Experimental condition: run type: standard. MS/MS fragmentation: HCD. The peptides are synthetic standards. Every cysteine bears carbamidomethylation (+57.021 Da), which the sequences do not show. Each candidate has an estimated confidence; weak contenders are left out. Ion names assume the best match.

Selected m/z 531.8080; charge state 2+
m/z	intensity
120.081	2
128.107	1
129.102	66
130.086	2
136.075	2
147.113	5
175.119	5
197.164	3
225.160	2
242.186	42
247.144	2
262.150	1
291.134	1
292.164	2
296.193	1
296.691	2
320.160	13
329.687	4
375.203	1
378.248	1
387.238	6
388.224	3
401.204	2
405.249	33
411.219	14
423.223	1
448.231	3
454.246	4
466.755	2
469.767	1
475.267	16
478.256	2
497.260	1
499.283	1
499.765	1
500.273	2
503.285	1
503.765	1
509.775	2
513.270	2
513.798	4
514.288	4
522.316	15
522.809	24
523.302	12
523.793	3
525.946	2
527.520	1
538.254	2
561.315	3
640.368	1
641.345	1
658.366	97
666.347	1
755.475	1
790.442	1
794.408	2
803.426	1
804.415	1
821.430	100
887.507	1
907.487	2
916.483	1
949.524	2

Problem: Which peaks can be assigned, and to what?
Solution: y(1) +R at 175.119 | y(2) +S at 262.150 | y(3) +W at 448.231 | y(4) +L at 561.315 | y(5) +P at 658.366 | y(5) 2+ at 329.687 | y(6) +Y at 821.430 | y(6) 2+ at 411.219 | y(7) +K at 949.524 | y(7) 2+ at 475.267 | b(2) +LK at 242.186 | b(3) +Y at 405.249 | y(5)-NH3 at 641.345 | y(6)-H2O at 803.426 | y(7)-NH3 2+ at 466.755 | b(2)-NH3 at 225.160 | b(3)-H2O at 387.238 | b(3)-NH3 at 388.224 | KY internal at 292.164 | Imm-Y at 136.075

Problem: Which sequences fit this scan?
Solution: LKYPLWSR
Reliability: 99%

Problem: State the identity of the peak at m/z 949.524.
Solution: The annotation at m/z 949.524 is y(7), which stands for the last 7 residues (KYPLWSR), charge 1+.

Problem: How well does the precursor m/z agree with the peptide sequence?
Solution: Calculated m/z 531.8084 implies an error of -0.7 ppm.

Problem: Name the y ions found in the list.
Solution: y1, y2, y3, y4, y5, y6 and y7.